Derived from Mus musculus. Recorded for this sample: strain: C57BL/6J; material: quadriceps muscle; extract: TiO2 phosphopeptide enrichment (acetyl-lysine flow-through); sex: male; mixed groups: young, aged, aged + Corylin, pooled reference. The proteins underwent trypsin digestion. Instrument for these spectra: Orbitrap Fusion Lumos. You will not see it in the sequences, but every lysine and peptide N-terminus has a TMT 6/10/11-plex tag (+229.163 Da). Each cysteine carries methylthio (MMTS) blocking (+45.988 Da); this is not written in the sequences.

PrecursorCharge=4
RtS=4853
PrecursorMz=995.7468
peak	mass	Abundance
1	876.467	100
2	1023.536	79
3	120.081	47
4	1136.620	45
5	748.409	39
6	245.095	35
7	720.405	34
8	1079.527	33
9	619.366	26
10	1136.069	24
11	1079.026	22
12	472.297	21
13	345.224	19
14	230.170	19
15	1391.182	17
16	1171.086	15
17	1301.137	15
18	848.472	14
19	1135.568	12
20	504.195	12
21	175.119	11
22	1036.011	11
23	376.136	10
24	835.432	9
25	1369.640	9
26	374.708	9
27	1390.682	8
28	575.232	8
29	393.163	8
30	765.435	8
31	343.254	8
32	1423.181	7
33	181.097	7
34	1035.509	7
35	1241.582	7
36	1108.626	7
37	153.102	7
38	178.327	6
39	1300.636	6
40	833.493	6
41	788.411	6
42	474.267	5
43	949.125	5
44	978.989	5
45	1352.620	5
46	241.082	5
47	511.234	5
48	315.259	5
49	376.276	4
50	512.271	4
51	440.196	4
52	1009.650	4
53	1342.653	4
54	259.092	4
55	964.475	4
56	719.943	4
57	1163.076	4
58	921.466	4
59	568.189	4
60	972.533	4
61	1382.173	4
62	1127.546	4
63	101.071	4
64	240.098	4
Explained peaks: immonium Q = 101.071, immonium F = 120.081, y1 = 175.119, cleaved tag = 230.170, internal PM[Oxidation] = 245.095, a1 = 315.259, b1 = 343.254, y3 = 345.224, internal PM[Oxidation]M = 376.136, b2 = 472.297, y4 = 474.267, internal PM[Oxidation]MQ = 504.195, internal PM[Oxidation]MQA = 575.232, b3 = 619.366, y6 = 720.405, b4 = 748.409, y7 = 835.432, a5 = 848.472, b5 = 876.467, y14^2 = 921.466, y8 = 964.475, b6 = 1023.536, y16^2 = 1035.509, y16^2 isotope = 1036.011, y17^2 = 1079.026, y17^2 isotope = 1079.527, a7 = 1108.626, y9 = 1127.546, y18^2 = 1135.568, y18^2 isotope = 1136.069, b7 = 1136.620, y19^2 = 1171.086, y11 = 1241.582, y21^2 = 1300.636, y21^2 isotope = 1301.137, y12-NH3 = 1352.620, y12 = 1369.640
Rank 1: IEFEQFLPM[Oxidation]MQAISNNKDQGGYEDFVEGLR (confidence 80%); else IEFEQFLPMM[Oxidation]QAISNNKDQGGYEDFVEGLR (confidence 15%)
Localization is not certain.